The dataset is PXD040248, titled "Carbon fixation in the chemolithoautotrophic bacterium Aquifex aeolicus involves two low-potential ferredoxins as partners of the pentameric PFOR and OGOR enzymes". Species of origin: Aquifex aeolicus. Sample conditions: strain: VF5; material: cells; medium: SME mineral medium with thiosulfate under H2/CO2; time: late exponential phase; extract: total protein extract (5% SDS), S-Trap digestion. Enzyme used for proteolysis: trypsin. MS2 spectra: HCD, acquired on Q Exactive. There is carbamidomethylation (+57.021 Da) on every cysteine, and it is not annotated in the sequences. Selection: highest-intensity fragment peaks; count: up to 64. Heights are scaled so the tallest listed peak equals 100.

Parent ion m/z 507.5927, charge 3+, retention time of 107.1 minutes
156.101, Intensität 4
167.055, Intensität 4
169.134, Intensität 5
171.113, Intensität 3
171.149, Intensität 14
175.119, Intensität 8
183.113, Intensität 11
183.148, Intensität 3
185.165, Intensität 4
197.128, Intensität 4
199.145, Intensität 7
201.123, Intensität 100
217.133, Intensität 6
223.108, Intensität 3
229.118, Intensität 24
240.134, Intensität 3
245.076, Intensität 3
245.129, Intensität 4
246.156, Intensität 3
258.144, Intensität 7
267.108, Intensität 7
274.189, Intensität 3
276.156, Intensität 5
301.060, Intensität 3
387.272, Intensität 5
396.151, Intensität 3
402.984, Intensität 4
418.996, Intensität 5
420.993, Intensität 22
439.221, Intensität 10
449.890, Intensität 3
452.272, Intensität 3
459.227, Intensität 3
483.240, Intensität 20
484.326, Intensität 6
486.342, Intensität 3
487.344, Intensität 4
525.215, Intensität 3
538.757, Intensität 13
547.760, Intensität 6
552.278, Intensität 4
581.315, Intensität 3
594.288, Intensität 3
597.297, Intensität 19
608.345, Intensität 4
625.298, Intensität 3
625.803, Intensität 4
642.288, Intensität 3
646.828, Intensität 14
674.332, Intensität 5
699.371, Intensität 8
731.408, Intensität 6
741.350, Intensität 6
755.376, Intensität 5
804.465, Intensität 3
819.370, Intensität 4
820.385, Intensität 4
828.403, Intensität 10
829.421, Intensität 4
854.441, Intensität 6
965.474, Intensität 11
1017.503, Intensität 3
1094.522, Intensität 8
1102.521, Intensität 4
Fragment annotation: 276.16 [y2 +EK], 439.22 [y3 +Y], 699.37 [y5 +FI], 828.40 [y6 +E], 965.47 [y7 +H], 483.24 [y7^2], 1094.52 [y8 +E], 547.76 [y8^2], 597.30 [y9^2 +V], 646.83 [y10^2 +V], 229.12 [b2 +DL], 258.14 [y2-18], 538.76 [y8-18^2], 201.12 [a2], 171.15 [int(VV-28)], 199.15 [int(VV)], 267.11 [int(EH)], 396.15 [int(EHE)]
Peptide matches: {"DLVVEHEFIYEK": "99%"}
PTMs: none
Formula: C71H105N15O22
Precursor mass error: +0.3 ppm
Intensity explained: 58%
Source protein: Fumarate reductase iron-sulfur subunit (frdB2, O66892)
Protein positions: 88-99
Taxon: Aquifex aeolicus
Measured neutral mass: 1519.756 Da